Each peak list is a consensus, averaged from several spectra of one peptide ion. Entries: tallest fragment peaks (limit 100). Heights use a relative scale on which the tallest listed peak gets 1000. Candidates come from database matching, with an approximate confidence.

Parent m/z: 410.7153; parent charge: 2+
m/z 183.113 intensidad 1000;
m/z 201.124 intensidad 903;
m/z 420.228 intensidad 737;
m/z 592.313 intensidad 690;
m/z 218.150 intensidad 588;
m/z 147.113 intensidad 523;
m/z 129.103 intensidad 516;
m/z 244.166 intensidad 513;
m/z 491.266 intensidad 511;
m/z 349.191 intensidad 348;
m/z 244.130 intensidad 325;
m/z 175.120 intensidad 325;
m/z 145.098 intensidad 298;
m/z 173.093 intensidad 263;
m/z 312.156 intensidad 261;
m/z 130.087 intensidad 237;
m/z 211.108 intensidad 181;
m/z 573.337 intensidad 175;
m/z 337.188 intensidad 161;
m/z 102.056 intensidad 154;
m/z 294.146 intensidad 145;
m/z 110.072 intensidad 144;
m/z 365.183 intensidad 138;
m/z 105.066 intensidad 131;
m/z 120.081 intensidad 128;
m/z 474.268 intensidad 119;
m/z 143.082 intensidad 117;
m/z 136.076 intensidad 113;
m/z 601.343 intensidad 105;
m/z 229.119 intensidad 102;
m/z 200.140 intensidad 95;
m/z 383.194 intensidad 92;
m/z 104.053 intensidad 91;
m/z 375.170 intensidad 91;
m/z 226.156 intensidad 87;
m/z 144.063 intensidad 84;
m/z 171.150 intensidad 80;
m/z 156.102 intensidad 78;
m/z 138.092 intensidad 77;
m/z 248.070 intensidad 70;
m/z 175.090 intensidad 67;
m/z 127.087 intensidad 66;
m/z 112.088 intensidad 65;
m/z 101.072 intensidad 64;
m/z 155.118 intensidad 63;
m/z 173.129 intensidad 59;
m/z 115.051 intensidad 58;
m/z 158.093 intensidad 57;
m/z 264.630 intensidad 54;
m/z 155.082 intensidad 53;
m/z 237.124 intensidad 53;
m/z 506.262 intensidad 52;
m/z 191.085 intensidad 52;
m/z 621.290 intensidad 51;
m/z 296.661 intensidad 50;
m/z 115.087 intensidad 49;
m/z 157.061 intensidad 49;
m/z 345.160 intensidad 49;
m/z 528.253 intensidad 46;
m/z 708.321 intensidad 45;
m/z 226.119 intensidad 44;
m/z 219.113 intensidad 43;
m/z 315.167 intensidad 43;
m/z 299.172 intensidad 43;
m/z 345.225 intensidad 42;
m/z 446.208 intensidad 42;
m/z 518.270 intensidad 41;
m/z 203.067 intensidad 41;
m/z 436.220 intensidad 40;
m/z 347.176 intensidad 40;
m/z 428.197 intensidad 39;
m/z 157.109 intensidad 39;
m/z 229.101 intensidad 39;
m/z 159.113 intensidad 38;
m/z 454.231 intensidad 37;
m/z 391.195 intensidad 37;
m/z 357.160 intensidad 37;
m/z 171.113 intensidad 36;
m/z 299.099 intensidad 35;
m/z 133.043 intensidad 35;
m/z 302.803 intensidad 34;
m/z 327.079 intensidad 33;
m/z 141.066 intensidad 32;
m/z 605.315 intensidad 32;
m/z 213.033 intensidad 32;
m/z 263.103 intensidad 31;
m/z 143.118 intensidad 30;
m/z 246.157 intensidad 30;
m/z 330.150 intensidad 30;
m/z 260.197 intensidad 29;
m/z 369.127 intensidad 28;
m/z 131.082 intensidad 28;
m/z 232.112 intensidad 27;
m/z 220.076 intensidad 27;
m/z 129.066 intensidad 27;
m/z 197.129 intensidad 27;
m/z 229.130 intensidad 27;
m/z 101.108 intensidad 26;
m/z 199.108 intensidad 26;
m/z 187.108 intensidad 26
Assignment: EVTAAMAK (prob. 99%)
Explained intensity: 57% | Backbone bonds with an ion: 6 of 7 | Order not fixed by the main ion series: E1-V2
Ion assignments:
| m/z | ion |
|---|---|
| 147.11 | y1 |
| 218.15 | y2 |
| 349.19 | y3 |
| 420.23 | y4 |
| 491.27 | y5 |
| 592.31 | y6 |
| 296.66 | y6++ |
| 229.12 | b2 |
| 129.10 | y1-H2O |
| 130.09 | y1-NH3 |
| 200.14 | y2-H2O |
| 337.19 | y7-H2O++ |
| 211.11 | b2-H2O |
| 312.16 | b3-H2O |
| 383.19 | b4-H2O |
| 454.23 | b5-H2O |
| 102.06 | a1 |
| 201.12 | a2 |
| 115.09 | internal-AA-CO |
| 143.08 | internal-AA |
| 145.10 | internal-TA-CO |
| 155.08 | internal-TA-H2O |
| 173.09 | internal-TA |
| 226.12 | internal-TAA-H2O |
| 244.13 | internal-TAA |
| 345.16 | internal-AAMA |
| 375.17 | internal-TAAM |
| 101.11 | imm(K) |
| 104.05 | imm(M) |

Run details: The sample derives from Escherichia coli. Spectra were acquired by HCD fragmentation.